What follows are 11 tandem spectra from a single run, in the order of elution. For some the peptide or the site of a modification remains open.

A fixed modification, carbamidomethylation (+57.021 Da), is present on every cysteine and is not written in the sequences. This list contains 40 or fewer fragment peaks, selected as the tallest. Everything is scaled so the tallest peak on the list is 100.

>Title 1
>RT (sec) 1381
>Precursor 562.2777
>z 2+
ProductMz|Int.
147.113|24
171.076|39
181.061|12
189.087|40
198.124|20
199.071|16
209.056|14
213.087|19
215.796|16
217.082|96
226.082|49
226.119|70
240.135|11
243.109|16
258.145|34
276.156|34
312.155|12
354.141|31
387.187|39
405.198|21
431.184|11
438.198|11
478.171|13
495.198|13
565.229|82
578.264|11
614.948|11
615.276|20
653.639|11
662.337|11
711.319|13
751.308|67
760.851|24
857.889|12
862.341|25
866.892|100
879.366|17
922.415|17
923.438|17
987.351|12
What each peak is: -
Interpretation: unassigned

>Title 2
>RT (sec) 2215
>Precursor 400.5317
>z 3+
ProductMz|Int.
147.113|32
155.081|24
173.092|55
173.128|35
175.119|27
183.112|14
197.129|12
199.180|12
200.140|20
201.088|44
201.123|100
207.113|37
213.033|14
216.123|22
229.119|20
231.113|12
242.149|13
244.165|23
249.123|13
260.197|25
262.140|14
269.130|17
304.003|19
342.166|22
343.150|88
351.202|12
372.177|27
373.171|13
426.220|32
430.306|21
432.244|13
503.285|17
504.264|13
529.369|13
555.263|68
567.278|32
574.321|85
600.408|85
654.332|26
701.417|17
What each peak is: -
Interpretation: not identified

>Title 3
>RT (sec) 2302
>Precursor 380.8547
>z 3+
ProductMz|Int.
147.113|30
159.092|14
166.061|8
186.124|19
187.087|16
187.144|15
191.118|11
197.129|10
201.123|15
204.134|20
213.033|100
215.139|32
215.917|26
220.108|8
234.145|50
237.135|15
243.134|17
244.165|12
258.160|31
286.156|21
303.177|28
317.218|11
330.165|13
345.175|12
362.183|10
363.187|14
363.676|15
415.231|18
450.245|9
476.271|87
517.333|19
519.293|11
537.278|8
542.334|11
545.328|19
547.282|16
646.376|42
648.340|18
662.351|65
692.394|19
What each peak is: -
Interpretation: not identified

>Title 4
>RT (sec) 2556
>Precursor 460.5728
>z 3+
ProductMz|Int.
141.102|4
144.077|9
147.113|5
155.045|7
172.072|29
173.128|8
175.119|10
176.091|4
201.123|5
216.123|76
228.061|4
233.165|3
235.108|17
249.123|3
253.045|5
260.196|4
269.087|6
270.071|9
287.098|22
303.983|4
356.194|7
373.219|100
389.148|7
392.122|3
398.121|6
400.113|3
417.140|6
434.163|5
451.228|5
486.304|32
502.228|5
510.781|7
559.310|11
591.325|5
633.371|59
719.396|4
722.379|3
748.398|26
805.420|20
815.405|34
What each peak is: y1 147.113, b4 356.194
Interpretation: VAQGVHDGVNQAGK
ID confidence: 0.35
Not ruled out: another sequence or form, 0.65
Apparently also in the isolation window: NGDFLPTR (2+), giving b2 172.072, y1 175.119, b3 287.098, y3 373.219, y4 486.304, y5 633.371, y6 748.398, y7 805.420

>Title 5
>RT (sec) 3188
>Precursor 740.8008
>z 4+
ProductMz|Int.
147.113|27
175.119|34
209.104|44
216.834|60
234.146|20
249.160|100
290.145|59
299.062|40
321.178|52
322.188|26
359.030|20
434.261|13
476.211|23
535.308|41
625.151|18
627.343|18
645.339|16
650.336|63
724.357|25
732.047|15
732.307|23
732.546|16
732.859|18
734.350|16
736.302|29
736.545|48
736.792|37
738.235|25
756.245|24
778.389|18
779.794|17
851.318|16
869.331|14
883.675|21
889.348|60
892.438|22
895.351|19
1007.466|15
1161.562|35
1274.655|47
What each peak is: -
Interpretation: unassigned

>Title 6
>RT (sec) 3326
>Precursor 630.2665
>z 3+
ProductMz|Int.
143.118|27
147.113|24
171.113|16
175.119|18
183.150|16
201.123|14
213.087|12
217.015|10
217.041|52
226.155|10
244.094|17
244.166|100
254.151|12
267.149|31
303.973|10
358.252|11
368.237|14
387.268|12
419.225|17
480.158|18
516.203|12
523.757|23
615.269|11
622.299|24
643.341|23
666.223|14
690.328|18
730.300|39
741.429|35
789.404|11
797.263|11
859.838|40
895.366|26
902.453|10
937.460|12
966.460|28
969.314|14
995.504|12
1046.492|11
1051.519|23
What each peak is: -
Interpretation: unknown

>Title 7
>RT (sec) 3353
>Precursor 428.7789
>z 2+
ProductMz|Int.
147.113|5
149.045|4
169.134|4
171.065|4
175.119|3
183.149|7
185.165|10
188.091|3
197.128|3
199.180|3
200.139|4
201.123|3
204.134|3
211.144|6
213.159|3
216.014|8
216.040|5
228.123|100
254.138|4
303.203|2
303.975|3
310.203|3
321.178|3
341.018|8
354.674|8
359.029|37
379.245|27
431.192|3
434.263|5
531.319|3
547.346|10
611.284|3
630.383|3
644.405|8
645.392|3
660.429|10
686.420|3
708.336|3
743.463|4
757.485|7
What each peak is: -
Interpretation: not identified

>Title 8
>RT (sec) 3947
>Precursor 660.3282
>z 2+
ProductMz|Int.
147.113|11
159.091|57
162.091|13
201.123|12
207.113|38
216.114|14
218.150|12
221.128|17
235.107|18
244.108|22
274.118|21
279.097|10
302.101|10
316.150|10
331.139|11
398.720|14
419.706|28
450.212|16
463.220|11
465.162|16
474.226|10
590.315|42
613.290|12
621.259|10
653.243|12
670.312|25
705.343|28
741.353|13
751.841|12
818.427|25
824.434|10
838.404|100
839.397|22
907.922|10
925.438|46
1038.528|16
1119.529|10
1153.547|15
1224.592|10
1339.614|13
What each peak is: y1 147.113, y2-NH3 201.123, y2 218.150, b3 316.150, b9-NH3(2+) 450.212, b5 474.226, b6-NH3 613.290
Interpretation: SDLASRATNGEAK
ID confidence: 0.30
Not ruled out: another sequence or form, 0.70

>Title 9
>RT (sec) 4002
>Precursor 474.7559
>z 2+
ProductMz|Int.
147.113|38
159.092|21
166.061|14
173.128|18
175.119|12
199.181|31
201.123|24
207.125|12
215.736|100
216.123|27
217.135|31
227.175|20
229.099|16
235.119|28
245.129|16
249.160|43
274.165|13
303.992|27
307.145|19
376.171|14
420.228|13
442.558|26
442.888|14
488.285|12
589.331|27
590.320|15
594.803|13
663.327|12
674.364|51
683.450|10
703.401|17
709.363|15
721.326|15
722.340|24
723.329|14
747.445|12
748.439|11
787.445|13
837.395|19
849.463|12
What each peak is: -
Interpretation: unknown

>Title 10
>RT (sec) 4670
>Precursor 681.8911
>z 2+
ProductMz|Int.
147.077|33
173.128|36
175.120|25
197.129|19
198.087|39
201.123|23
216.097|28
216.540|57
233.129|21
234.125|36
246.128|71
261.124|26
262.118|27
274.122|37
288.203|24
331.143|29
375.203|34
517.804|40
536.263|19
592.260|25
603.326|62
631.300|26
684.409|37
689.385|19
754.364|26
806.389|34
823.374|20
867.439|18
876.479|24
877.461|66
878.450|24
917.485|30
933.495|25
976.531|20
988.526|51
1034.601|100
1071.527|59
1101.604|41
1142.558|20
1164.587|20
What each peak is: -
Interpretation: no reliable match

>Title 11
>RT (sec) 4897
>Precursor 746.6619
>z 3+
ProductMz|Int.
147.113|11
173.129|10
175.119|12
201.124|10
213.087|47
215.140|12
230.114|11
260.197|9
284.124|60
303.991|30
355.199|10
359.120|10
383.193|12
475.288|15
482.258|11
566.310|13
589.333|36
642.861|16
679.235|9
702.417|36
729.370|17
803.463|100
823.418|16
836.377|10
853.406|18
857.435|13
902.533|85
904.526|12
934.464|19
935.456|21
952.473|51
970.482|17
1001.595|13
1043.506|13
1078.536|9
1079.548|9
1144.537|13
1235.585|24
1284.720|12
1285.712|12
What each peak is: -
Interpretation: unknown
Part of the spectrum fits: VLNGPEGEGVPDAVVTLNSQIK (3+), giving y1 147.113, y2 260.197, y4 475.288, y5 589.333, y6 702.417, y7 803.463, b9 853.406, y8 902.533, b10 952.473, y9 1001.595, b13 1235.585, y12 1284.720

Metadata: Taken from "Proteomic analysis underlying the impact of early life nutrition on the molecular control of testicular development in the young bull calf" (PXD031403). Sample from Bos taurus. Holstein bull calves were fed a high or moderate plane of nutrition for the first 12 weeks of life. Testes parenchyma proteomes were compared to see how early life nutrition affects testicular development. Conditions of this sample: material: testes parenchyma. The protein sample was treated with trypsin for digestion. Fragmentation: HCD; instrument: Q Exactive.